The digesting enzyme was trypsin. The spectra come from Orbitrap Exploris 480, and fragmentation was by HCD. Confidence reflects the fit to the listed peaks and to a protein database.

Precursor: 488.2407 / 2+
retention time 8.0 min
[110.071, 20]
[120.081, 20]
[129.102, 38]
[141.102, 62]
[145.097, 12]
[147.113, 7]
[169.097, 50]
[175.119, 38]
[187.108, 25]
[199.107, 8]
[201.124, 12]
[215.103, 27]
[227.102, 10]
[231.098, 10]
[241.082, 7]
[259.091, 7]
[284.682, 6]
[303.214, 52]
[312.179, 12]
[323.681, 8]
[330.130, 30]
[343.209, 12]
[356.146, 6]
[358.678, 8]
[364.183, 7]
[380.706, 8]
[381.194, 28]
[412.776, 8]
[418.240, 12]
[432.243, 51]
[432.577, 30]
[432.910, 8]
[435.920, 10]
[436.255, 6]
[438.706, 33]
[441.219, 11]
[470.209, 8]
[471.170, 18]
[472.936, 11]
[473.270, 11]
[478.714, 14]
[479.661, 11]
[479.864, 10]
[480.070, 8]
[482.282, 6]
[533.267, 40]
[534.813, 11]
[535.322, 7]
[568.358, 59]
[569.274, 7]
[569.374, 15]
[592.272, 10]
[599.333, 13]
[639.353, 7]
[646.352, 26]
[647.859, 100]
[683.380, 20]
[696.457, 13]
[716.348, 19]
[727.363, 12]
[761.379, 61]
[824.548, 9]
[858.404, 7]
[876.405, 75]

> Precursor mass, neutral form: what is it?
Multiplying (m/z − 1.00728) by 2 gives a neutral mass of 974.467 Da.

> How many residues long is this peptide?
It contains 8 residues.

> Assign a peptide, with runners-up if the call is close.
VDDIDDKR 99%

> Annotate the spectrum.
175.119 is y_1; 187.108 is a_2; 215.103 is b_2; 303.214 is y_2; 323.681 is y_5++; 330.130 is b_3; 381.194 is y_6++; 418.240 is y_3; 438.706 is y_7++; 533.267 is y_4; 646.352 is y_5; 761.379 is y_6; 858.404 is y_7-H2O; 876.405 is y_7

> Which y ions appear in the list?
y1, y2, y3, y4, y5, y6 and y7.

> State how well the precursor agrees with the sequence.
Computed m/z 488.2407, giving 0.0 ppm error.

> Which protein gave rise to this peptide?
Unconventional myosin-Ie (Myo1e, E9Q634), residues 246 to 253.

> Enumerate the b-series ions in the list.
b2 and b3.